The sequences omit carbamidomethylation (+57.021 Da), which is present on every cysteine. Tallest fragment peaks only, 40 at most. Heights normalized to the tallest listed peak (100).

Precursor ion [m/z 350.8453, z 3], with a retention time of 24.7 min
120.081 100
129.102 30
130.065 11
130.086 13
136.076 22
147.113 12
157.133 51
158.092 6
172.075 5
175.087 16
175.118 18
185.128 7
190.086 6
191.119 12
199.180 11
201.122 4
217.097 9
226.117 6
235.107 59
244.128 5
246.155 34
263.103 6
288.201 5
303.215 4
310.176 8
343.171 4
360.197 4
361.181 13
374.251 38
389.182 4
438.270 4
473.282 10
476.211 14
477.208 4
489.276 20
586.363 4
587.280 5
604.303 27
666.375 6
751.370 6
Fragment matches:
147.113	y1 +K
303.215	y2 +R
374.251	y3 +A
489.276	y4 +D
604.303	y5 +D
751.370	y6 +F
185.128	b2 +AL
129.102	y1-H2O
130.086	y1-NH3
587.280	y5-NH3
157.133	a2
235.107	internal DF-CO
263.103	internal DF
343.171	internal DAR
120.081	immonium F
Best candidate: ALDFDDARK
Posterior probability: 99%
Next best: none
Modifications: none | Molecular formula: C45H71N13O16 | Theoretical neutral mass: 1049.5142 Da | Precursor mass error: -0.1 ppm | Share of listed intensity explained: 61% | Cleavages seen: 7 of 8 | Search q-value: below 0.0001

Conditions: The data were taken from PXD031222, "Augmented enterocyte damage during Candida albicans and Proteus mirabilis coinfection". The study covers Candida albicans and Proteus mirabilis HI4320. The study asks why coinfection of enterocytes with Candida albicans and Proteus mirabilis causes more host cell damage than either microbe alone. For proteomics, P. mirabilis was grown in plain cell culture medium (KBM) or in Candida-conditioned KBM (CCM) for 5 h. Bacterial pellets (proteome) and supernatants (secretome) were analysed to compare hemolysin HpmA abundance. Recorded for this sample: strain: HI4320; medium: KBM cell culture medium; treatment: none (unconditioned medium); time: 5 h. Digestion protease: trypsin. Analysis was carried out on Q Exactive HF.